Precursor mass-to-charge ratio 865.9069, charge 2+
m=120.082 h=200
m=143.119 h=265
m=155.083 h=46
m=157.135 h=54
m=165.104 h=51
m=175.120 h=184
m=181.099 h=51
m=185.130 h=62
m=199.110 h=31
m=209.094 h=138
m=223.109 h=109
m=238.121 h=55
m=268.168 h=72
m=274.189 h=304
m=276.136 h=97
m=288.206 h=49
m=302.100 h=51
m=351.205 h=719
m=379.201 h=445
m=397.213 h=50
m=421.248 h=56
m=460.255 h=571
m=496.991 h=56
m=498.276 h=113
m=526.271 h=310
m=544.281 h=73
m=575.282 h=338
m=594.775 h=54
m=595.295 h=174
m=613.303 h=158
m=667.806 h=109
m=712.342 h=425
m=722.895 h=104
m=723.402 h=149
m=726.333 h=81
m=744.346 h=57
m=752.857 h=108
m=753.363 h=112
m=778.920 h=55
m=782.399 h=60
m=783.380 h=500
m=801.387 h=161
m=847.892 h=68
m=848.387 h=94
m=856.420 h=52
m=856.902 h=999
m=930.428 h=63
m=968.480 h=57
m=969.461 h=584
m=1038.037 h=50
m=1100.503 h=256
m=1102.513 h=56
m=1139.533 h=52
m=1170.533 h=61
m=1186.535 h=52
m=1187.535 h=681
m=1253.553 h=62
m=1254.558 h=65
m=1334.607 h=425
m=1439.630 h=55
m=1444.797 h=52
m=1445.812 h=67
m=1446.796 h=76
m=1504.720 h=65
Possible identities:
#1 EPGLFSMWAHN[+0.9840]GEVR (99%)
Calculated monoisotopic mass: 1729.7882 Da; Error: +6.4 ppm; Cleavages seen: 12 of 14; Protein: Protocadherin beta-5 (PCDHB5, Q9Y5E4); Protein positions: 610-624; Organism: Homo sapiens; Order taken from the database: G3-L4, G12-E13
Fragment matches:
precursor-H2O++: 856.902
y10: 1187.535
y8: 969.461
y4: 460.255
y7: 783.380
b4-H2O: 379.201
y6: 712.342
y11: 1334.607
y5: 575.282
b5-H2O: 526.271
y2: 274.189
y9: 1100.503
Imm-F: 120.082
y1: 175.120
y14++: 801.387
b6-H2O: 613.303
b2-H2O: 209.094
y13++ isotope: 753.363
y11++: 667.806
y13++: 752.857
b5: 544.281
int(PGL): 268.168
y13: 1504.720
b11-H2O isotope: 1254.558
b8-H2O: 930.428
b11-H2O: 1253.553
b7-H2O: 744.346
int(N[+0.9840]GE): 302.100
b4: 397.213
int(PG): 155.083
a2: 199.110

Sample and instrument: Species sampled: Homo sapiens. Precursors were fragmented using HCD.